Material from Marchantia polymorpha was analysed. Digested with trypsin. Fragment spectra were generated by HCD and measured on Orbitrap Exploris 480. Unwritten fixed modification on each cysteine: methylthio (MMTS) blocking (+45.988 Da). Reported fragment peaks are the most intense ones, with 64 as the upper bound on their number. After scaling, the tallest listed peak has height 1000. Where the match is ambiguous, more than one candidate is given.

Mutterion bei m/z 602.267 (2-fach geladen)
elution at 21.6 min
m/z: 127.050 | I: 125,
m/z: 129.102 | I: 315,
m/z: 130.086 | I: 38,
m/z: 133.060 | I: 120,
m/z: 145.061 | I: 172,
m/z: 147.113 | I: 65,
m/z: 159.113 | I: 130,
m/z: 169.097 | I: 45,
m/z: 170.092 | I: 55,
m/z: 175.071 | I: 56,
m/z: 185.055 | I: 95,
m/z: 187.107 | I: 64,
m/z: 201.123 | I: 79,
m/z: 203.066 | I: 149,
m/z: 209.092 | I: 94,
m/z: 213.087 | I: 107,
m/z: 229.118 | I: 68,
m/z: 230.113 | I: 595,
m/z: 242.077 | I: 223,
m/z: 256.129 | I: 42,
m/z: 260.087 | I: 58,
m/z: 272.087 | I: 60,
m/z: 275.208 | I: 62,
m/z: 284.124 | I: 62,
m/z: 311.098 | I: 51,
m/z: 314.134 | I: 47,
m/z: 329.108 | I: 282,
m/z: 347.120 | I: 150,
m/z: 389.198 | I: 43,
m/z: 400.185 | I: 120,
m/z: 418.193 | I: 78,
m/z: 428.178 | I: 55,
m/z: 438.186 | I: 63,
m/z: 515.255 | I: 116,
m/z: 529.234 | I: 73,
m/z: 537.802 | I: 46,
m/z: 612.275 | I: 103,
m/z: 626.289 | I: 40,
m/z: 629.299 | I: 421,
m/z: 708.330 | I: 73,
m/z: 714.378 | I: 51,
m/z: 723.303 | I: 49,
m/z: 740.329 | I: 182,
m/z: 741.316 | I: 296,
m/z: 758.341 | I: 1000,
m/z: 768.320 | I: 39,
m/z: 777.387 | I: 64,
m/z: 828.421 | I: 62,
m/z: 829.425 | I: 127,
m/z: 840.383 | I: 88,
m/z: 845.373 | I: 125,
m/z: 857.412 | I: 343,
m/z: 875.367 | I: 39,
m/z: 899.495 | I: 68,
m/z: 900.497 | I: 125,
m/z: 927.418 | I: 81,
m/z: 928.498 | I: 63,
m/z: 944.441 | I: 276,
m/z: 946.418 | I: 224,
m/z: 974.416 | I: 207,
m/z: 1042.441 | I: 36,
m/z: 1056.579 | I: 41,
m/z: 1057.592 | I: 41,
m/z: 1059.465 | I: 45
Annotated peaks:
b2-H2O 127.05
y1 133.06
b2 145.06
SV-CO internal 159.11
SV-H2O internal 169.10
SD-CO internal 175.07
SD-H2O internal 185.06
SV internal 187.11
VE-CO internal 201.12
SD internal 203.07
y2-NH3 213.09
VE internal 229.12
y2 230.11
b3-H2O 242.08
b3 260.09
b4-H2O 329.11
b4 347.12
b5-H2O 428.18
y4 515.26
ENRE internal 529.23
y5-NH3 612.28
y5 629.30
y6-H2O 740.33
y6-NH3 741.32
y6 758.34
y7-NH3 840.38
b8 845.37
y7 857.41
y8-NH3 927.42
y8 944.44
a9 946.42
b9 974.42
y9-NH3 1042.44
y9 1059.47
Best match: GSDSVENREPN, probability 99%
Modifications: none
Elemental formula: C46H74N16O22
Theoretical neutral mass: 1202.5164 Da
Bonds covered: 9 of 10
Protein match: Uncharacterized protein (AXG93_1823s1020, A0A176VWK6)
Protein's organism: Marchantia polymorpha
Measured neutral mass: 1202.519 Da
Peptide ends: one end was not made by the enzyme